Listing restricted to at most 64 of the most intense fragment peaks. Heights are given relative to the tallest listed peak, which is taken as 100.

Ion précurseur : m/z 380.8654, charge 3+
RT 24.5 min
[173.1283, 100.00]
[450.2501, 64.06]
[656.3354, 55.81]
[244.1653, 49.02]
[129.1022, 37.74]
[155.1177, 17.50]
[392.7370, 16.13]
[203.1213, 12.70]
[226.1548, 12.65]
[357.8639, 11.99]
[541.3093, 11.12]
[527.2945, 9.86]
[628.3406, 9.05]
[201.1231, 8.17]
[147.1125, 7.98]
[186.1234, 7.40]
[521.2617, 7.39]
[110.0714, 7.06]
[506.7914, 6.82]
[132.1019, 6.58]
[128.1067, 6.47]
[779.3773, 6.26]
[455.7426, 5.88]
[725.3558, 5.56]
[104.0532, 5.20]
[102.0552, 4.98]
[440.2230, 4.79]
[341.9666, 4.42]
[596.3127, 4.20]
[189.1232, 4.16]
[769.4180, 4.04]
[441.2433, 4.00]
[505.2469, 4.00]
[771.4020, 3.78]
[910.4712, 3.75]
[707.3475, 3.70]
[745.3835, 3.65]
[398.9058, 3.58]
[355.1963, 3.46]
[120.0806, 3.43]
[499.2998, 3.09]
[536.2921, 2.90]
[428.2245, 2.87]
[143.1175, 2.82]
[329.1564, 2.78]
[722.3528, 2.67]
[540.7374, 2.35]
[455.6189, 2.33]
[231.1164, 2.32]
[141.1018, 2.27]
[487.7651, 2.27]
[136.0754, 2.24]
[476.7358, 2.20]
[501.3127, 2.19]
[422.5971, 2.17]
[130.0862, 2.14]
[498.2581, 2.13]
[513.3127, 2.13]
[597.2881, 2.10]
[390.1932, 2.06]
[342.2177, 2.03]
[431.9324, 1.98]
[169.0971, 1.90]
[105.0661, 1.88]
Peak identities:
- 132.1019: y1
- 189.1232: y2
- 440.2230: y5
- 596.3127: y7
- 725.3558: y8
- 910.4712: y10
- 455.7426: y10^2
- 521.2617: y11^2
- 231.1164: b2
- 476.7358: b10^2
- 505.2469: b11^2
- 707.3475: y8-H2O
- 203.1213: a2
- 102.0552: immonium E
- 104.0532: immonium M
- 110.0714: immonium H
Peptide: VMGKEGVHGGGL (90%)
Modified residues: none
Chemical formula: C48H81N15O15S
Mass error: -1.2 ppm
From protein: Profilin-2 (PFN2, P35080)
Protein positions: 113-124
Taxon: Homo sapiens
Observed mass: 1139.574 Da
Order taken from the database: G3-K4, G6-V7, H8-G10

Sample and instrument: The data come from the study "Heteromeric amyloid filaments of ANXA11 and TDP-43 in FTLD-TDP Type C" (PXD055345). Origin (species): Homo sapiens. Sample details: material: prefrontal cortex, sarkosyl-insoluble filament extract; clinical group: FTLD-TDP type C; extract: sarkosyl-insoluble, chymotrypsin digest; fraction: 1. Cleavage enzyme: chymotrypsin. Acquisition details: instrument Q Exactive Plus, fragmentation HCD.